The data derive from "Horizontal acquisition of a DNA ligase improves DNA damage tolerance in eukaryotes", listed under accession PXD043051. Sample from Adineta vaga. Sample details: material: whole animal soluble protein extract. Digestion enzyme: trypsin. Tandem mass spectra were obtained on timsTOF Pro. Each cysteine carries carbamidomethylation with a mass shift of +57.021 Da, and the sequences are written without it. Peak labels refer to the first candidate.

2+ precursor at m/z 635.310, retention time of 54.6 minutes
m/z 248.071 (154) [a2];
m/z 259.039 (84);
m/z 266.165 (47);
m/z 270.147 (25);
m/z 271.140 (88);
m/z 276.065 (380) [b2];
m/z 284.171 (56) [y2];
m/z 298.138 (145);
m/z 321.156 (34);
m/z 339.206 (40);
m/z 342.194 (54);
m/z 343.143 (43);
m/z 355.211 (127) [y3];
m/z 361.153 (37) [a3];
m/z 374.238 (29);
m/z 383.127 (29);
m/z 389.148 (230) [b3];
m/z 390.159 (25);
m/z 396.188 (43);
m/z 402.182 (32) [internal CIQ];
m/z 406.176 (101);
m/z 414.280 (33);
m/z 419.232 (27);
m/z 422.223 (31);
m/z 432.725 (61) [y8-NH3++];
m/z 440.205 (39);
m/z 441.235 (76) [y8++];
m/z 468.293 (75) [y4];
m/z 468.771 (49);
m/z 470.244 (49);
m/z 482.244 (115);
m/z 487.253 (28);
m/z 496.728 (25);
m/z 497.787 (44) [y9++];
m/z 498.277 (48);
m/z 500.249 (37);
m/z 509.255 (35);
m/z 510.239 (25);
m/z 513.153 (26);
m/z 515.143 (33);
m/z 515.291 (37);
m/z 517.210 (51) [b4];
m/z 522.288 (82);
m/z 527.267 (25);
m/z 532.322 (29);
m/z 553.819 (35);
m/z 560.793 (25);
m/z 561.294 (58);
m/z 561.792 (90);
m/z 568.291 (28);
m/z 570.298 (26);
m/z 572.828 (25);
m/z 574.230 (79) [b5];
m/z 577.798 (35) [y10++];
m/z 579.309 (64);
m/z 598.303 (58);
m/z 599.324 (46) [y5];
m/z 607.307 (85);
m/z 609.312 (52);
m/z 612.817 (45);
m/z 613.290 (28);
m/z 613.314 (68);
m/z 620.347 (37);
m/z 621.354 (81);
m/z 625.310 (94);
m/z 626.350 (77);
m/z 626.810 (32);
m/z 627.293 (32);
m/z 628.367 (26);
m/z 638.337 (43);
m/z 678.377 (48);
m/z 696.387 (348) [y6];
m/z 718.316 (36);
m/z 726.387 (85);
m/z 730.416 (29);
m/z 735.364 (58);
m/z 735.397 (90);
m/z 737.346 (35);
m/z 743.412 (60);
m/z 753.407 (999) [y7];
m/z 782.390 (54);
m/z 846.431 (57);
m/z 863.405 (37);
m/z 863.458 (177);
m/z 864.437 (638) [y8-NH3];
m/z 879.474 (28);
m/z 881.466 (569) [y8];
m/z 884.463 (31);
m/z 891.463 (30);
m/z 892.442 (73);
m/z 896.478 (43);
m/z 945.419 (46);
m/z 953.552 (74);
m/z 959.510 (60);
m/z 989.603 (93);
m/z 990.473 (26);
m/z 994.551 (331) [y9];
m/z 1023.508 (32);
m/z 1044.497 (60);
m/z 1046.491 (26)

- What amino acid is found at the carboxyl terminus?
  The residue is lysine (K).

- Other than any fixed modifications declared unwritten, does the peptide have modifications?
  No, none.

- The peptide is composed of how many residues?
  Residues: 11.

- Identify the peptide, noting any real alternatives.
  DCIQGPMLAHK (prob. 99%)

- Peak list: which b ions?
  b2, b3, b4 and b5.